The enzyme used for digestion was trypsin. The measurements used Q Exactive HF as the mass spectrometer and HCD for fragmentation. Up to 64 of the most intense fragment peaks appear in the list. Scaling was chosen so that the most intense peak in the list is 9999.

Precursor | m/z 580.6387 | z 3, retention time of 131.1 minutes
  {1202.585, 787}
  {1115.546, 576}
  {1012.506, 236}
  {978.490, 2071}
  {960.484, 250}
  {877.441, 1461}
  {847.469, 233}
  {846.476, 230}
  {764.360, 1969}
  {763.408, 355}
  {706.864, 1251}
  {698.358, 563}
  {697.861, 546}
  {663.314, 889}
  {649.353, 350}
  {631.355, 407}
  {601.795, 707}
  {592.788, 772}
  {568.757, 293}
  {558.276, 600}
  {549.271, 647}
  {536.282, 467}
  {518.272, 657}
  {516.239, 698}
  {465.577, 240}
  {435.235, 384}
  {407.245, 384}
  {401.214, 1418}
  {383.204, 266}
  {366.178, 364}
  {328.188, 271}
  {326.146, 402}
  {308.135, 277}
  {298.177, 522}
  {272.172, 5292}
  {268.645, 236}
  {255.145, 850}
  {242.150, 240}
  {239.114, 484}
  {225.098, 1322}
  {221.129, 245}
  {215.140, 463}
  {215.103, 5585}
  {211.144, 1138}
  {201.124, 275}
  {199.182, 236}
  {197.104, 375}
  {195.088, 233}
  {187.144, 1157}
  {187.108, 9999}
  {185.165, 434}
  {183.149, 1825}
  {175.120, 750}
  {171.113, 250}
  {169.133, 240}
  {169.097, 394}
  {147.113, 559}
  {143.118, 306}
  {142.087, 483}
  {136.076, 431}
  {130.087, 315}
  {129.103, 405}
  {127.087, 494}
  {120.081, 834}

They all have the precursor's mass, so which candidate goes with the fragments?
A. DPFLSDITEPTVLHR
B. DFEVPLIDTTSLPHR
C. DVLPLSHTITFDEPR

Candidate C. Per candidate, the matched b and y ions number 2 for A, 1 for B and 16 for C.

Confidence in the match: 99%
What each peak is: a2 = 187.11; b2 = 215.10; y2 = 272.17; y8 = 978.49; y6 = 764.36; internal LP-28 = 183.15; y7 = 877.44; y3 = 401.21; internal SH = 225.10; y12^2+ = 706.86; internal TI-28 = 187.14; internal LP = 211.14; y5 = 663.31; y2-17 = 255.15; imm. F = 120.08; y10 = 1202.59; y10-18^2+ = 592.79; y1 = 175.12; y10^2+ = 601.80; y4 = 516.24; y9-18^2+ = 549.27; y9^2+ = 558.28; y9 = 1115.55; y12-17^2+ = 698.36; y12-18^2+ = 697.86; internal PLS = 298.18; internal HT = 239.11; internal PLSHT = 536.28; internal TI = 215.14; internal SHT = 326.15; internal PLSH = 435.24; internal SH-28 = 197.10; y13^2+ = 763.41; internal SHT-18 = 308.14; internal LS = 201.12; b3 = 328.19; y3-18 = 383.20; y8-18 = 960.48